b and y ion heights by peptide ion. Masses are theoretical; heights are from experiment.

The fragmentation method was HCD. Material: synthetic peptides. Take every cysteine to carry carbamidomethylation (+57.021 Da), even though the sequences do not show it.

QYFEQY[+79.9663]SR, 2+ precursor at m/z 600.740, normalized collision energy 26
(175.119, 6) [y1]
(262.151, 16) [y2]
(292.129, 22) [b2]
(317.123, 3) [y4++]
(381.645, 5) [y5++]
(439.198, 11) [b3]
(455.179, 39) [y6++]
(505.181, 52) [y3]
(536.710, 5) [y7++]
(568.240, 3) [b4]
(633.239, 69) [y4]
(762.282, 48) [y5]
(909.350, 100) [y6]
(1072.414, 10) [y7]

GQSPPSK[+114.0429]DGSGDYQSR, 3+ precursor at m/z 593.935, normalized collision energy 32
(175.119, 2) [y1]
(186.087, 32) [b2]
(262.151, 5) [y2]
(273.119, 11) [b3]
(390.210, 6) [y3]
(456.215, 2) [b8++]
(553.273, 16) [y4]
(613.773, 3) [y10++]
(614.265, 2) [b12++]
(657.289, 6) [y11++]
(668.300, 6) [y5]
(705.816, 41) [y12++]
(725.321, 15) [y6]
(754.342, 100) [y13++]
(797.858, 19) [y14++]
(812.353, 5) [y7]
(869.375, 17) [y8]
(984.402, 13) [y9]
(1226.540, 3) [y10]
(1227.524, 1) [b12]
(1313.572, 4) [y11]
(1410.624, 11) [y12]

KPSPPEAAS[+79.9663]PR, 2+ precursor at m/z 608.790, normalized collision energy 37
(175.119, 13) [y1]
(226.155, 37) [b2]
(272.172, 100) [y2]
(313.187, 8) [b3]
(452.700, 34) [y8++]
(807.340, 6) [y7]
(904.392, 7) [y8]
(1088.477, 4) [y10]

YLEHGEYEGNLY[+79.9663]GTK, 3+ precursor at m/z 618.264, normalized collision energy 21
(147.113, 6) [y1]
(277.155, 10) [b2]
(305.182, 19) [y3]
(331.151, 17) [y5++]
(388.173, 25) [y6++]
(416.684, 37) [y7++]
(446.695, 8) [b7++]
(481.205, 8) [y8++]
(511.217, 58) [b8++]
(539.727, 10) [b9++]
(548.212, 100) [y4]
(562.737, 16) [y9++]
(596.749, 50) [b10++]
(653.291, 38) [b11++]
(661.296, 37) [y5]
(729.320, 29) [b6]
(775.339, 26) [y6]
(788.819, 10) [y13++]
(832.360, 68) [y7]
(845.361, 10) [y14++]
(892.384, 28) [b7]
(1021.426, 24) [b8]
(1192.491, 21) [b10]

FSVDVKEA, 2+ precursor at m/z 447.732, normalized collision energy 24
(219.098, 2) [y2]
(235.108, 62) [b2]
(330.682, 10) [y6++]
(347.193, 29) [y3]
(374.198, 3) [y7++]
(403.208, 2) [b7++]
(446.261, 31) [y4]
(449.203, 7) [b4]
(548.271, 5) [b5]
(561.288, 74) [y5]
(660.356, 100) [y6]
(747.388, 84) [y7]
(805.409, 3) [b7]

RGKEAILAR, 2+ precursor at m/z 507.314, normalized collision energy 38
(175.119, 100) [y1]
(246.156, 6) [y2]
(359.240, 7) [y3]
(471.267, 9) [b4]
(472.324, 8) [y4]
(542.305, 6) [b5]
(543.361, 17) [y5]
(655.389, 13) [b6]
(672.404, 12) [y6]
(768.473, 13) [b7]
(800.499, 9) [y7]
(839.510, 21) [b8]
(857.520, 33) [y8]

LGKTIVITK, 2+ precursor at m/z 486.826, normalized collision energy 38
(147.113, 100) [y1]
(171.113, 16) [b2]
(248.160, 86) [y2]
(299.208, 16) [b3]
(361.245, 42) [y3]
(400.255, 27) [b4]
(401.773, 7) [y7++]
(430.284, 6) [y8++]
(460.313, 30) [y4]
(513.340, 17) [b5]
(573.397, 21) [y5]
(612.408, 40) [b6]
(674.445, 66) [y6]
(859.561, 19) [y8]

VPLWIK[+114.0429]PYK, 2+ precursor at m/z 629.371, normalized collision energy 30
(147.113, 7) [y1]
(197.128, 24) [b2]
(310.176, 2) [y2]
(310.213, 10) [b3]
(407.229, 35) [y3]
(474.769, 4) [y6++]
(496.292, 9) [b4]
(531.311, 4) [y7++]
(579.837, 100) [y8++]
(609.376, 3) [b5]
(649.367, 32) [y4]
(762.451, 34) [y5]
(851.514, 4) [b6]
(948.530, 69) [y6]
(1061.614, 42) [y7]
(1111.630, 2) [b8]
(1158.667, 11) [y8]

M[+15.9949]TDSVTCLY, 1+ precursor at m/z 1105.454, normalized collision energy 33
(182.081, 2) [y1]
(249.090, 100) [b2]
(295.165, 9) [y2]
(364.117, 84) [b3]
(451.149, 64) [b4]
(455.196, 12) [y3]
(550.218, 18) [b5]
(556.244, 9) [y4]
(651.265, 21) [b6]
(811.296, 7) [b7]
(924.380, 6) [b8]

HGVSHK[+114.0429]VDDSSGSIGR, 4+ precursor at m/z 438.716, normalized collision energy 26
(173.116, 7) [y3++]
(175.119, 4) [y1]
(195.088, 4) [b2]
(216.632, 9) [y4++]
(232.140, 62) [y2]
(245.143, 5) [y5++]
(259.627, 4) [b5++]
(288.659, 4) [y6++]
(294.156, 3) [b3]
(345.224, 57) [y3]
(363.841, 6) [b9+++]
(380.696, 6) [b6++]
(381.188, 7) [b4]
(392.851, 10) [b10+++]
(421.862, 5) [b11+++]
(432.257, 55) [y4]
(440.869, 2) [b12+++]
(469.880, 4) [b13+++]
(487.744, 13) [b8++]
(489.278, 100) [y5]
(518.247, 6) [b5]
(545.257, 27) [b9++]
(576.310, 27) [y6]
(588.773, 36) [b10++]
(617.805, 2) [y11++]
(632.289, 14) [b11++]
(660.800, 17) [b12++]
(663.342, 3) [y7]
(704.316, 15) [b13++]
(760.385, 2) [b6]
(859.453, 1) [b7]

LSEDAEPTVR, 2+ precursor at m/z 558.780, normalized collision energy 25
(175.119, 6) [y1]
(201.123, 40) [b2]
(274.187, 2) [y2]
(330.166, 5) [b3]
(375.235, 3) [y3]
(445.193, 14) [b4]
(458.722, 12) [y8++]
(472.288, 100) [y4]
(502.238, 15) [y9++]
(516.230, 9) [b5]
(601.330, 37) [y5]
(645.273, 10) [b6]
(672.367, 37) [y6]
(787.394, 59) [y7]
(916.437, 65) [y8]
(1003.469, 47) [y9]